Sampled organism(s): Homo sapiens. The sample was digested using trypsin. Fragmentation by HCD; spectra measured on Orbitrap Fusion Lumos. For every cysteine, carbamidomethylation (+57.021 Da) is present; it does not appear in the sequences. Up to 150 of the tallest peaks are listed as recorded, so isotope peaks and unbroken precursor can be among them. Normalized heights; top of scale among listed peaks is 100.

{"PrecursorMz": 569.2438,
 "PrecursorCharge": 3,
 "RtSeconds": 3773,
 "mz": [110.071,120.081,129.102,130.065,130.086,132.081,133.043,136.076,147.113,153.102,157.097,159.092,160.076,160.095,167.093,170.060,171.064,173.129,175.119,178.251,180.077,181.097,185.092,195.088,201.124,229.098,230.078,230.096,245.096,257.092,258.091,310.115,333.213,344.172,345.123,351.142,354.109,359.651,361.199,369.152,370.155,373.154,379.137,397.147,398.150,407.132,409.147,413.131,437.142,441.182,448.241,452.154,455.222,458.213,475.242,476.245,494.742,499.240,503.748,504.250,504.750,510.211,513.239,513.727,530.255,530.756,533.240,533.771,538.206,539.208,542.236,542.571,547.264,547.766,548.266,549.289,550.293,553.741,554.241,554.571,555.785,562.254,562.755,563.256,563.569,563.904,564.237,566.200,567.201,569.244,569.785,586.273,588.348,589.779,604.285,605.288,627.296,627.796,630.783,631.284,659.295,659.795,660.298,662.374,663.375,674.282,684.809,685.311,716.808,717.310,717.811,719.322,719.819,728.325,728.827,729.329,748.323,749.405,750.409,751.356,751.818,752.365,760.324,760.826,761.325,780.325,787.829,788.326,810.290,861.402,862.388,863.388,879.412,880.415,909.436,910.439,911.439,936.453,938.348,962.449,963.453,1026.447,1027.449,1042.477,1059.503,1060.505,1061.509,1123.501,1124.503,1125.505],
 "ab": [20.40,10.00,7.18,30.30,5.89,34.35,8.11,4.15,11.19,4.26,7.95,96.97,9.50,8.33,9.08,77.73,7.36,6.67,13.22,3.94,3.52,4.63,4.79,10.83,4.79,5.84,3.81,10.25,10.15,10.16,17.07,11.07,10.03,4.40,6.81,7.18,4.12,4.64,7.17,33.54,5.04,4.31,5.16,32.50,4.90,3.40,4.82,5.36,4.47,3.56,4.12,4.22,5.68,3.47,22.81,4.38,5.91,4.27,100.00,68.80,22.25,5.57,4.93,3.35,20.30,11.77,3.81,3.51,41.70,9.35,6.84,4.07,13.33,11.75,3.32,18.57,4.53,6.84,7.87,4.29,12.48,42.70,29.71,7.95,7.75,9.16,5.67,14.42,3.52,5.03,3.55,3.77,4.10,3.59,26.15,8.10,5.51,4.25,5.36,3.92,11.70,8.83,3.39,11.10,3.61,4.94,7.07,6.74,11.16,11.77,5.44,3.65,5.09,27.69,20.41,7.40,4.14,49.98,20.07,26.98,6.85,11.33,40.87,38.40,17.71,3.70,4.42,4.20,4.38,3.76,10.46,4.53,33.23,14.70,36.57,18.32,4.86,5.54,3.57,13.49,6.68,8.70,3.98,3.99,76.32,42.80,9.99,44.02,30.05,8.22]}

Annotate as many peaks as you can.
175.119: y1 +R; 361.199: y2 +W; 475.242: y3 +N; 604.285: y4 +E; 751.356: y5 +F; 879.412: y6 +Q; 1026.447: y7 +M[Oxidation]; 513.727: y7++; 1123.501: y8 +P; 562.254: y8++; 630.783: y9++ +H; 659.295: y10++ +G; 716.808: y11++ +D; 760.324: y12++ +S; 344.172: y2-NH3; 458.213: y3-NH3; 586.273: y4-H2O; 861.402: y6-H2O; 862.388: y6-NH3; 962.449: y7-CH4SO; 1059.503: y8-CH4SO; 530.255: y8-CH4SO++; 553.741: y8-NH3++; 627.296: y10-CH4SO++; 684.809: y11-CH4SO++; 728.325: y12-CH4SO++; 751.818: y12-NH3++; 938.348: b8-NH3; 563.569: precursor-NH3+++; 569.244: precursor+++; 310.115: internal DGH; 373.154: internal PM[Oxidation]Q; 397.147: internal SDGH; 510.211: internal HPM[Oxidation]Q; 110.071: H immonium; 120.081: F immonium; 159.092: W immonium; 160.095: W immonium 13C; 398.150: internal SDGH 13C; 476.245: y3 13C; 530.756: y8-CH4SO++ 13C; 554.241: y8-NH3++ 13C; 562.755: y8++ 13C; 563.256: y8++ 13C2; 563.904: precursor-NH3+++ 13C; 564.237: precursor-NH3+++ 13C2; 605.288: y4 13C; 627.796: y10-CH4SO++ 13C; 631.284: y9++ 13C; 659.795: y10++ 13C; 660.298: y10++ 13C2; 685.311: y11-CH4SO++ 13C; 717.310: y11++ 13C; 717.811: y11++ 13C2; 728.827: y12-CH4SO++ 13C; 729.329: y12-CH4SO++ 13C2; 752.365: y5 13C; 760.826: y12++ 13C; 761.325: y12++ 13C2; 863.388: y6-NH3 13C; 880.415: y6 13C; 963.453: y7-CH4SO 13C; 1027.449: y7 13C; 1060.505: y8-CH4SO 13C; 1061.509: y8-CH4SO 13C2; 1124.503: y8 13C; 1125.505: y8 13C2

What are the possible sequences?
WSDGHPM[Oxidation]QFENWR
How sure: 95%
Alternatives: none